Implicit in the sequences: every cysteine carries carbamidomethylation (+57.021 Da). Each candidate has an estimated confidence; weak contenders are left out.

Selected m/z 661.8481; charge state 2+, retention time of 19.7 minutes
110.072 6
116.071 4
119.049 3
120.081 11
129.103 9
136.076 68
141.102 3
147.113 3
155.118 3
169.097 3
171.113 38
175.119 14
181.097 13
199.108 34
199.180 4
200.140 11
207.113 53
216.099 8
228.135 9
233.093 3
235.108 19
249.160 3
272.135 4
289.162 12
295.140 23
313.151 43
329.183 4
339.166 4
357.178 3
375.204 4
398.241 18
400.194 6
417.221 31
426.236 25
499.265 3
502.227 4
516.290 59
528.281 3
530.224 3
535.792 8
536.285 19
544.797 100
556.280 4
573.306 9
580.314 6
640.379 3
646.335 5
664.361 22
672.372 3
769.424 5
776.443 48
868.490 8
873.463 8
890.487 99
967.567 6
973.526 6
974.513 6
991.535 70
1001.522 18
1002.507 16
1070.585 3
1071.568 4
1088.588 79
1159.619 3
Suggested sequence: YAPTNLFVQNR (0.99)
Formula: C60H91N17O17; Theoretical neutral mass: 1321.6779 Da; Precursor error: +2.8 ppm; Intensity explained: 87%; Backbone bonds with an ion: 9 of 10; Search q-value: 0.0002; From protein: Osmiophilic body protein G377 (PF3D7_1250100, Q8I4T3); Position in protein: 2499-2509; Precursor neutral mass: 1321.682 Da
Annotated peaks:
110.072 6 ?
116.071 4 ?
119.049 3 ?
120.081 11 immonium F
129.103 9 ?
136.076 68 immonium Y
141.102 3 AP-CO internal
147.113 3 ?
155.118 3 ?
169.097 3 AP internal
171.113 38 PT-CO internal
175.119 14 y1
181.097 13 PT-H2O internal
199.108 34 PT internal
199.180 4 ?
200.140 11 NL-CO internal
207.113 53 a2
216.099 8 TN internal
228.135 9 NL internal
233.093 3 ?
235.108 19 b2
249.160 3 ?
272.135 4 y2-NH3
289.162 12 y2
295.140 23 PTN-H2O internal
313.151 43 PTN internal
329.183 4 TNL internal
339.166 4 ?
357.178 3 ?
375.204 4 NLF internal
398.241 18 ?
400.194 6 y3-NH3
417.221 31 y3
426.236 25 PTNL internal
499.265 3 y4-NH3
502.227 4 ?
516.290 59 y4
528.281 3 ?
530.224 3 b5-NH3
535.792 8 y9-H2O^2
536.285 19 y9-NH3^2
544.797 100 y9^2
556.280 4 ?
573.306 9 PTNLF internal
580.314 6 y10^2
640.379 3 ?
646.335 5 y5-NH3
664.361 22 ?
672.372 3 PTNLFV internal
769.424 5 ?
776.443 48 y6
868.490 8 ?
873.463 8 y7-NH3
890.487 99 y7
967.567 6 ?
973.526 6 y8-H2O
974.513 6 y8-NH3
991.535 70 y8
1001.522 18 ?
1002.507 16 ?
1070.585 3 y9-H2O
1071.568 4 y9-NH3
1088.588 79 y9
1159.619 3 y10

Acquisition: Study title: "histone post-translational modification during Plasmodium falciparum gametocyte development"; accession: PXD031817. Taxonomy: Plasmodium falciparum 3D7. Saponin-released gametocytes lysed in Triton buffer; histones acid-extracted (0.25 M HCl), TCA-precipitated, separated by SDS-PAGE, three gel slices digested with trypsin, chymotrypsin or elastase; NanoAcquity nanoLC coupled to Q Exactive Plus Orbitrap MS/MS. Sample conditions: strain: 3D7; material: gametocytes; extract: acid-extracted histones, in-gel digest. Protease: trypsin. Spectrometer: Q Exactive Plus.